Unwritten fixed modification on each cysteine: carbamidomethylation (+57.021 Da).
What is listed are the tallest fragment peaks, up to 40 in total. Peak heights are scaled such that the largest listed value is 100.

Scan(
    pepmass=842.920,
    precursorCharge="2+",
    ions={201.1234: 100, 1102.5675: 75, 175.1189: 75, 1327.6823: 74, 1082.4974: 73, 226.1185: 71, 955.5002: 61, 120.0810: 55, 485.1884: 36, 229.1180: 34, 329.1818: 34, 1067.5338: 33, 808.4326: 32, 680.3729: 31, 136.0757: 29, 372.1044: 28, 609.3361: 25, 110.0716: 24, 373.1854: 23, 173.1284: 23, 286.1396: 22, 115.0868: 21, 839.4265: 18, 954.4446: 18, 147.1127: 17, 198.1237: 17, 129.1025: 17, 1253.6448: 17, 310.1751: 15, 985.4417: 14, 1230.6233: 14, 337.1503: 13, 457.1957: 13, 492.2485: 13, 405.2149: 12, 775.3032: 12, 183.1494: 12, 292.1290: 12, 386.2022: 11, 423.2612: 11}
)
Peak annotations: 120.0810 = F immonium, 136.0757 = Y immonium, 175.1189 = y1, 198.1237 = internal-PQ-CO, 201.1234 = a2, 226.1185 = internal-PQ, 229.1180 = b2, 373.1854 = internal-PQF, 609.3361 = y5, 680.3729 = y6, 808.4326 = y7, 955.5002 = y8, 1102.5675 = y9, 1230.6233 = y10, 1327.6823 = y11
Peptide call: DLEPQFFQATGLYR
Confidence: 99%
Modifications: none
Intensity explained: 58%
Bonds covered: 9 of 13
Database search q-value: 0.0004
Order not shown by the fragments: D1-L2, T10-Y13

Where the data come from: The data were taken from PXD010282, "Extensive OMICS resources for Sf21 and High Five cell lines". Organisms in this study: Spodoptera frugiperda and Trichoplusia ni. Conditions of this sample: strain: Sf21; material: cells; extract: tryptic peptides, high pH reversed-phase prefractionated; method: MaxQuant Andromeda peak list, HCD FTMS. Cleaved with trypsin. Charge deconvolution was applied to those fragments whose charge was readable.